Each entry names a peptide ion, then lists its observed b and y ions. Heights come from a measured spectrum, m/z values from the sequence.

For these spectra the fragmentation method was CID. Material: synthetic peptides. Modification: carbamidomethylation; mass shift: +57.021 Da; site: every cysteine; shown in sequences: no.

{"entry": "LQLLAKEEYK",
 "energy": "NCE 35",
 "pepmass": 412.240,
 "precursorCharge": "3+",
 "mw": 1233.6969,
 "data": {"147.113": [4, "y1"], "220.113": [1, "y3 2+"], "242.150": [100, "b2"], "284.634": [1, "y4 2+"], "310.176": [89, "y2"], "334.229": [2, "b6 2+"], "348.682": [8, "y5 2+"], "355.234": [18, "b3"], "384.200": [18, "y6 2+"], "398.750": [2, "b7 2+"], "439.219": [4, "y3"], "440.742": [53, "y7 2+"], "463.271": [37, "b8 2+"], "468.318": [4, "b4"], "539.355": [7, "b5"], "544.803": [2, "b9 2+"], "561.314": [95, "y9 2+"], "568.261": [16, "y4"], "667.450": [2, "b6"], "696.356": [6, "y5"], "767.393": [18, "y6"], "796.493": [4, "b7"], "880.477": [3, "y7"], "925.535": [1, "b8"], "993.562": [1, "y8"]}}

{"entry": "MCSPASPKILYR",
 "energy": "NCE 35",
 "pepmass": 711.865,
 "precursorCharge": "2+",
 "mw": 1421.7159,
 "data": {"292.078": [14, "b2"], "338.182": [5, "y2"], "379.110": [13, "b3"], "395.253": [3, "y6 2+"], "430.194": [2, "b8 2+"], "438.769": [10, "y7 2+"], "451.266": [20, "y3"], "474.287": [3, "y8 2+"], "476.163": [1, "b4"], "486.736": [2, "b9 2+"], "522.814": [81, "y9 2+"], "543.278": [3, "b10 2+"], "547.200": [5, "b5"], "564.350": [12, "y4"], "566.330": [100, "y10 2+"], "624.809": [2, "b11 2+"], "634.232": [8, "b6"], "646.345": [39, "y11 2+"], "692.445": [5, "y5"], "731.285": [2, "b7"], "789.498": [58, "y6"], "859.380": [3, "b8"], "876.530": [33, "y7"], "947.567": [13, "y8"], "972.464": [11, "b9"], "1044.620": [84, "y9"], "1085.548": [4, "b10"], "1131.652": [50, "y10"], "1248.612": [7, "b11"], "1291.683": [3, "y11"]}}

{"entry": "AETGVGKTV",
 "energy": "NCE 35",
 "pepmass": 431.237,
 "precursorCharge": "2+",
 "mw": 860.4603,
 "data": {"201.087": [47, "b2"], "219.134": [17, "y2"], "252.163": [1, "y5 2+"], "280.674": [1, "y6 2+"], "302.135": [20, "b3"], "322.174": [34, "b7 2+"], "331.198": [30, "y7 2+"], "347.229": [9, "y3"], "359.156": [8, "b4"], "372.698": [6, "b8 2+"], "395.719": [5, "y8 2+"], "404.250": [78, "y4"], "458.225": [34, "b5"], "503.319": [15, "y5"], "515.246": [4, "b6"], "560.340": [38, "y6"], "643.341": [25, "b7"], "661.388": [100, "y7"], "744.389": [12, "b8"], "790.430": [1, "y8"]}}

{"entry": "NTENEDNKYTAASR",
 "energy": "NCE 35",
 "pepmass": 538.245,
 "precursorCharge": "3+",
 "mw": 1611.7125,
 "data": {"167.098": [1, "y3 2+"], "175.119": [1, "y1"], "202.616": [1, "y4 2+"], "216.098": [14, "b2"], "253.140": [4, "y5 2+"], "262.151": [2, "y2"], "333.188": [15, "y3"], "334.672": [5, "y6 2+"], "345.140": [3, "b3"], "398.719": [4, "y7 2+"], "404.225": [26, "y4"], "455.741": [45, "y8 2+"], "459.183": [1, "b4"], "473.199": [2, "b8 2+"], "505.273": [31, "y5"], "513.254": [10, "y9 2+"], "554.731": [5, "b9 2+"], "577.775": [5, "y10 2+"], "588.226": [6, "b5"], "605.255": [10, "b10 2+"], "634.797": [35, "y11 2+"], "640.773": [5, "b11 2+"], "668.336": [13, "y6"], "699.318": [100, "y12 2+"], "703.253": [5, "b6"], "749.842": [9, "y13 2+"], "796.431": [1, "y7"], "817.296": [2, "b7"], "910.474": [1, "y8"], "945.391": [3, "b8"], "1108.454": [1, "b9"], "1154.544": [1, "y10"], "1209.502": [1, "b10"]}}

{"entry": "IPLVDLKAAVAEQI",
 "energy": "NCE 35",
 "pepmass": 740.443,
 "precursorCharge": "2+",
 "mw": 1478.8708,
 "data": {"211.144": [1, "b2"], "260.160": [14, "y2"], "324.228": [7, "b3"], "389.203": [7, "y3"], "390.255": [1, "b7 2+"], "415.243": [1, "y8 2+"], "423.297": [9, "b4"], "460.240": [22, "y4"], "461.292": [2, "b9 2+"], "529.298": [1, "y10 2+"], "538.324": [28, "b5"], "546.345": [2, "b11 2+"], "559.309": [19, "y5"], "610.866": [14, "b12 2+"], "630.346": [8, "y6"], "635.374": [2, "y12 2+"], "651.408": [23, "b6"], "674.895": [100, "b13 2+"], "683.901": [41, "y13 2+"], "701.383": [10, "y7"], "779.503": [12, "b7"], "829.478": [17, "y8"], "850.540": [11, "b8"], "921.577": [36, "b9"], "942.562": [24, "y9"], "1020.645": [99, "b10"], "1057.589": [40, "y10"], "1091.682": [33, "b11"], "1156.657": [12, "y11"], "1220.725": [49, "b12"], "1269.741": [14, "y12"], "1348.783": [2, "b13"], "1366.794": [1, "y13"]}}